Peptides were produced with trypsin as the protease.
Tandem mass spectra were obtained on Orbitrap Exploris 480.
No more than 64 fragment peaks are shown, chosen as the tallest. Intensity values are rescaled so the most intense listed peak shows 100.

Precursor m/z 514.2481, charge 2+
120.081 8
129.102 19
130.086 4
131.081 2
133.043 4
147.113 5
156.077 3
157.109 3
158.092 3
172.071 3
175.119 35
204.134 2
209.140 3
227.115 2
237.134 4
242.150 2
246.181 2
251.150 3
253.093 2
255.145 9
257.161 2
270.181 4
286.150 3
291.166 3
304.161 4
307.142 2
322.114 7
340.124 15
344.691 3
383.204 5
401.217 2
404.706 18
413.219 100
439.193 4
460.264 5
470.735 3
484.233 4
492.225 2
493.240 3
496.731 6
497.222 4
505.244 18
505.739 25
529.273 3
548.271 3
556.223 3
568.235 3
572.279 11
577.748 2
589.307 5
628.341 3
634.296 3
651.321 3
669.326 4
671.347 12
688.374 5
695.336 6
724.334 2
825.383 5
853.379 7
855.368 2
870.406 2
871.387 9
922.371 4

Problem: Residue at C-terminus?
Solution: Arginine, i.e. R.

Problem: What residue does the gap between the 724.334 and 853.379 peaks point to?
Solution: The distance between the peaks is 129.045, which fits the residue mass of glutamate (E), 129.043.

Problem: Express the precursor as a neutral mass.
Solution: 1026.482 Da. Working: subtract the proton mass 1.00728 from the m/z, then multiply by 2.

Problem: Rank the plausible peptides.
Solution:
#1 SDHVERER - 0.99

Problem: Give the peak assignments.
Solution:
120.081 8 ?
129.102 19 ?
130.086 4 ?
131.081 2 ?
133.043 4 ?
147.113 5 ?
156.077 3 ?
157.109 3 y1-H2O
158.092 3 y1-NH3
172.071 3 ?
175.119 35 y1
204.134 2 ?
209.140 3 int. HV-CO
227.115 2 ?
237.134 4 int. HV
242.150 2 ?
246.181 2 ?
251.150 3 ?
253.093 2 int. DH
255.145 9 ?
257.161 2 ?
270.181 4 ?
286.150 3 y2-H2O
291.166 3 ?
304.161 4 y2
307.142 2 ?
322.114 7 b3-H2O
340.124 15 b3
344.691 3 y5^2
383.204 5 ?
401.217 2 ?
404.706 18 y6-NH3^2
413.219 100 y6^2
439.193 4 b4
460.264 5 y3
470.735 3 y7^2
484.233 4 ?
492.225 2 ?
493.240 3 ?
496.731 6 ?
497.222 4 ?
505.244 18 p-H2O^2
505.739 25 p-NH3^2
529.273 3 ?
548.271 3 ?
556.223 3 ?
568.235 3 b5
572.279 11 y4-NH3
577.748 2 ?
589.307 5 y4
628.341 3 ?
634.296 3 ?
651.321 3 ?
669.326 4 ?
671.347 12 y5-NH3
688.374 5 y5
695.336 6 ?
724.334 2 b6
825.383 5 a7
853.379 7 b7
855.368 2 ?
870.406 2 ?
871.387 9 ?
922.371 4 ?

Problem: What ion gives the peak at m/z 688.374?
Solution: You are looking at y5 at m/z 688.374, which corresponds to the last 5 residues (VERER), charge 1+.

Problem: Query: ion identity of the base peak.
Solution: The signal at m/z 413.219 corresponds to y6^2, namely the last 6 residues (HVERER), charge 2+.

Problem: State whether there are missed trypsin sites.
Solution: Yes; the enzyme missed 1, after R6.